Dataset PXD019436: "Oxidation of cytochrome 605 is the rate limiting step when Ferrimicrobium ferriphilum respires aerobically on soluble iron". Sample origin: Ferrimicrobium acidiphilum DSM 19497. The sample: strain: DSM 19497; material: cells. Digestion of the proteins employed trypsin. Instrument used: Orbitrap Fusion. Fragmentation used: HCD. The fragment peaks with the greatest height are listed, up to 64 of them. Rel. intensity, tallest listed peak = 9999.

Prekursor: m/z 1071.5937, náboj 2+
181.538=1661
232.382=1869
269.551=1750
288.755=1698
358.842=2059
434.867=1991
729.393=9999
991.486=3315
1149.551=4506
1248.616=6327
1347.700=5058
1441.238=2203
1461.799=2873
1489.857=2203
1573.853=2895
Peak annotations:
729.393 y6
991.486 y8 +FD
1149.551 y10 +SA
1248.616 y11 +V
1347.700 y12 +V
1573.853 y14 +LL
Sequences that fit:
  LNELVLLVVSAFDPSLEQR (high, 90%)
Modifications: none
Calculated mass: 2141.1732 Da
Mass error: -0.2 ppm
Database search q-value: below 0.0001
Protein match: TIGR04255 family protein (FEAC_19990, A0A0D8FTL0)
Location: 116-134